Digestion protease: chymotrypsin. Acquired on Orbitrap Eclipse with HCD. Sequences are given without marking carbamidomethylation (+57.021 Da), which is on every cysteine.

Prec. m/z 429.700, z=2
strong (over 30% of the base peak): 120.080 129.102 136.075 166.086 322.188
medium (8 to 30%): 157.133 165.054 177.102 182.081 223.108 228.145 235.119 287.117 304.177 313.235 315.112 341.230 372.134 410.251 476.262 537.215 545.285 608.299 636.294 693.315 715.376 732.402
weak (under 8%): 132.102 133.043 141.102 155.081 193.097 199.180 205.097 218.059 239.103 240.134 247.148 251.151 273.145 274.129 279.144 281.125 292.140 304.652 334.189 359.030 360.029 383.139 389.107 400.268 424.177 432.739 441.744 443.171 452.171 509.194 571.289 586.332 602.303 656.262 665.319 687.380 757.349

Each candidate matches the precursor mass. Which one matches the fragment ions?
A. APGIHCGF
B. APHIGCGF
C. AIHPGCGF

C, i.e. AIHPGCGF. b and y ion matches: 6 for A, 6 for B and 8 for C.

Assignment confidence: 95%
What each peak is: 120.080 is immonium F; 133.043 is immonium C(cam); 155.081 is int PG; 157.133 is a(2); 166.086 is y(1); 205.097 is y(2)-H2O; 218.059 is int GC; 223.108 is y(2); 235.119 is int HP; 251.151 is int IH; 292.140 is int HPG; 304.177 is b(3)-H2O; 315.112 is int PGC; 322.188 is b(3); 372.134 is int PGCG; 383.139 is y(3); 452.171 is int HPGC; 476.262 is b(5); 537.215 is y(5); 608.299 is a(6); 636.294 is b(6); 665.319 is a(7); 693.315 is b(7)